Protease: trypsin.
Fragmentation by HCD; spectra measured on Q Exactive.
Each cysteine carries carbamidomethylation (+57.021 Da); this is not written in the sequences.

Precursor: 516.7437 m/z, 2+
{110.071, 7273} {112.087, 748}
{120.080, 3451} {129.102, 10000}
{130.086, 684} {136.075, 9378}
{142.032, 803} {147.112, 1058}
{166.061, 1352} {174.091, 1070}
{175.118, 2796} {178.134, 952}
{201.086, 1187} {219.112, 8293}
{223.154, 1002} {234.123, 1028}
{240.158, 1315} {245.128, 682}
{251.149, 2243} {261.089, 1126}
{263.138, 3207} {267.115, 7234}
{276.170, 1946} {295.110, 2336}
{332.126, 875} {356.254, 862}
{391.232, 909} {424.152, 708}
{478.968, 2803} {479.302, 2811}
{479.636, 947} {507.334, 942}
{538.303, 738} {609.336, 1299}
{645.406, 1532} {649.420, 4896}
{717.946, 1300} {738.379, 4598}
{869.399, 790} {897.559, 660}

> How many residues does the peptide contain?
The peptide is 8 residues long.

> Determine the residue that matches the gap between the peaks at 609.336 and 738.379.
The difference is 129.043, which corresponds to glutamate (E), residue mass 129.043.

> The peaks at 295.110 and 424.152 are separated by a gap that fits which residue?
The step is 129.042; glutamate (E) has residue mass 129.043 and matches it.

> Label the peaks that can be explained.
y2 (263.138); y3 (391.232); y4 (538.303); y5 (609.336); y6 (738.379); b2 (295.110); b3 (424.152); y2-H2O (245.128); a2 (267.115); int MEA (332.126); imm F (120.080); imm Y (136.075)

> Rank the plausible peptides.
YMEAFKPF (confidence 99%)

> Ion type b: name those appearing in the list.
b2 and b3.

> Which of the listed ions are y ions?
y2, y3, y4, y5 and y6.

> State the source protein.
Importin subunit beta-1 (KPNB1, Q14974), residues 646 to 653.

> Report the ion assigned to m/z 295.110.
That's b2 at m/z 295.110, in other words the first 2 residues (YM), charge 1+.